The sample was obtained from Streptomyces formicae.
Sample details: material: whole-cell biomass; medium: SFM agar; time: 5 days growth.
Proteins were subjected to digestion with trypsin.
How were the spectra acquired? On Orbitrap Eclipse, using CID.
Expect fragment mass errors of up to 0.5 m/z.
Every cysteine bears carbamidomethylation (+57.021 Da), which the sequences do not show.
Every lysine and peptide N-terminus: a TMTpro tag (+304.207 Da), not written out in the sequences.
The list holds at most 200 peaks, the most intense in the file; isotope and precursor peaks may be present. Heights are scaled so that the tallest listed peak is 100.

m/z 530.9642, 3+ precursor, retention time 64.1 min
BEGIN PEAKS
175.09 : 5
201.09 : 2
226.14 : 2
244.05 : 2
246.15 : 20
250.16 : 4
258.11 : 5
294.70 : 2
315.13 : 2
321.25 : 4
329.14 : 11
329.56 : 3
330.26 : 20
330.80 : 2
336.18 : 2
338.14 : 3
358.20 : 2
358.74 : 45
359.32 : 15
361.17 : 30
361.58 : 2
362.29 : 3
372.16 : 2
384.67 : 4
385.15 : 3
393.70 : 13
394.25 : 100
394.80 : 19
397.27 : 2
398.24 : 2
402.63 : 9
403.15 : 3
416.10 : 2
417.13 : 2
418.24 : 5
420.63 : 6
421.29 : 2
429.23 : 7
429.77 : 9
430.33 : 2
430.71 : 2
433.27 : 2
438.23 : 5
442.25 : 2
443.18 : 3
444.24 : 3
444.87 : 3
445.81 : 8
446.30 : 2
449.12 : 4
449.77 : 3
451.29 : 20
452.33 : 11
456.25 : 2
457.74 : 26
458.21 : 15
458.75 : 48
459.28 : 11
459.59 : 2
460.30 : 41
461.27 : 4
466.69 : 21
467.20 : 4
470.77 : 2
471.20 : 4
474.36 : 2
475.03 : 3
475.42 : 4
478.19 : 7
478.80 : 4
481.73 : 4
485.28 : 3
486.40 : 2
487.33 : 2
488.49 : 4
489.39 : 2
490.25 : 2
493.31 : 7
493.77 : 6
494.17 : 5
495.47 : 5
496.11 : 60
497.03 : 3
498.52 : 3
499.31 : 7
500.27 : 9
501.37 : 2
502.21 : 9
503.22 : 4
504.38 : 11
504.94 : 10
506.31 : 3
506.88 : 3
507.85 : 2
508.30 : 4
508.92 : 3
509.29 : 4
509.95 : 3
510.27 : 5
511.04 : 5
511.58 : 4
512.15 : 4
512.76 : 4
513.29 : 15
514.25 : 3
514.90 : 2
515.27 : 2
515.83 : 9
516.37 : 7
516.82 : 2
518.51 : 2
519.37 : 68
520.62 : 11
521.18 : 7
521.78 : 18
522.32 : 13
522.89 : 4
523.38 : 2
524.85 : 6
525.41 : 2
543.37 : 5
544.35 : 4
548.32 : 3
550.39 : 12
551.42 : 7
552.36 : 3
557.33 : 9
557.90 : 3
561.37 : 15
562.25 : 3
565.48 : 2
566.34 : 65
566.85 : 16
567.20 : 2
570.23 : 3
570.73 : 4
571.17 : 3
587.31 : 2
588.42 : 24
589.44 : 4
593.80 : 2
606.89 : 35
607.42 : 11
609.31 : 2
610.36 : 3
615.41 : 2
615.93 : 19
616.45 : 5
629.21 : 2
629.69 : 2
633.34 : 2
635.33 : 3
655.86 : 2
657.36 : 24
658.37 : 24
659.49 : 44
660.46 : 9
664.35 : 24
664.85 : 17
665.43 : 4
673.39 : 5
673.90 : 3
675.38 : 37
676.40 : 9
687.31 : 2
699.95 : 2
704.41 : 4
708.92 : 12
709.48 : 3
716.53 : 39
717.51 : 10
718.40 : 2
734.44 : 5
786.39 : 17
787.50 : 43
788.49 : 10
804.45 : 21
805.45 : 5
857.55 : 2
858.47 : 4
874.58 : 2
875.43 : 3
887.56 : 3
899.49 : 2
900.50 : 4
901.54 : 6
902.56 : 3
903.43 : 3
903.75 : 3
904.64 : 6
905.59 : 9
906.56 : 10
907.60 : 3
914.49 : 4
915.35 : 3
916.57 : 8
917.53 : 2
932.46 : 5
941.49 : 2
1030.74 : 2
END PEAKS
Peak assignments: 246.15 y(2) +AR, 361.17 y(3) +D, 460.30 y(4) +V, 561.37 y(5) +T, 675.38 y(6) +N, 804.45 y(7) +E, 402.63 y(7)^2, 875.43 y(8) +A, 932.46 y(9) +G, 466.69 y(9)^2, 502.21 y(10)^2 +A, 418.24 b(1) +L, 475.42 b(2) +G, 588.42 b(3) +L, 659.49 b(4) +A, 716.53 b(5) +G, 358.74 b(5)^2, 787.50 b(6) +A, 394.25 b(6)^2, 916.57 b(7) +E, 458.75 b(7)^2, 515.83 b(8)^2 +N, 566.34 b(9)^2 +T, 615.93 b(10)^2 +V, 708.92 b(12)^2 +DA, 657.36 y(6)-H2O, 786.39 y(7)-H2O, 557.33 b(9)-H2O^2, 606.89 b(10)-H2O^2, 461.27 y(4) isotope, 562.25 y(5) isotope, 589.44 b(3) isotope, 660.46 b(4) isotope, 676.40 y(6) isotope, 717.51 b(5) isotope, 788.49 b(6) isotope, 805.45 y(7) isotope, 917.53 b(7) isotope
Peptide matches:
#1 LGLAGAENTVDAR (prob. 0.99)
Error: +0.6 ppm | Share of listed intensity explained: 46% | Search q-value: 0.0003 | Protein match: Putative integral membrane ATPase (KY5_3620, A0A291QAQ9) | Protein's organism: Streptomyces formicae | Measured neutral mass: 1589.871 Da